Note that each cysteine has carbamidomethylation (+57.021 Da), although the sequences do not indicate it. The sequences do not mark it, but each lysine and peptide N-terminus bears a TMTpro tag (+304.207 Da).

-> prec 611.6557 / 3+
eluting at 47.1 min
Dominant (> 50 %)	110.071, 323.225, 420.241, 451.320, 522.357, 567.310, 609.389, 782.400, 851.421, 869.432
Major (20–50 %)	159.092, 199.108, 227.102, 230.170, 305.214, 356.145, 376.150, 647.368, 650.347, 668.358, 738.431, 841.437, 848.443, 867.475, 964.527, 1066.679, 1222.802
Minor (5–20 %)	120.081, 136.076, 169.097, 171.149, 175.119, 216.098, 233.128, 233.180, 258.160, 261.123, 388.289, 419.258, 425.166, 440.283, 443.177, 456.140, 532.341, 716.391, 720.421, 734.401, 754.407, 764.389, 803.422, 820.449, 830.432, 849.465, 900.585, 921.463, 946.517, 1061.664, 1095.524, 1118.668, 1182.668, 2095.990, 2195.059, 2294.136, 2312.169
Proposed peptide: N[+0.9840]FTNSPEESAK
Match confidence: very likely, 95%
Alternative assignments: none in contention
Molecular formula: C67[13C]14H127N15[15N]4O28 | Share of listed intensity explained: 59% | Backbone bonds with an ion: 10 of 10 | Species: Rattus norvegicus | Precursor neutral mass: 1831.945 Da
Peak labels:
| m/z | ion |
|---|---|
| 451.320 | y1 |
| 869.432 | b5 |
| 609.389 | y3 |
| 782.400 | b4 |
| 420.241 | b1 |
| 851.421 | b5-H2O |
| 522.357 | y2 |
| 567.310 | b2 |
| 738.431 | y4 |
| 227.102 | PE internal |
| 668.358 | b3 |
| 964.527 | y6 |
| 650.347 | b3-H2O |
| 841.437 | a5 |
| 199.108 | PE-CO internal |
| 305.214 | intact tag |
| 356.145 | PEE internal |
| 867.475 | y5 |
| 720.421 | y4-H2O |
| 120.081 | imm. F |
| 849.465 | y5-H2O |
| 946.517 | y6-H2O |
| 1095.524 | b7 |
| 754.407 | a4 |
| 764.389 | b4-H2O |
| 443.177 | SPEE internal |
| 216.098 | TN internal |

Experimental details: The specimen is from Rattus norvegicus. Sample conditions: material: hippocampus; time: young adult (8 weeks old at start); tmt mix: ethanol gavage and water gavage rats; fraction: 17. The proteins had been digested by trypsin. MS/MS acquired on Q Exactive HF.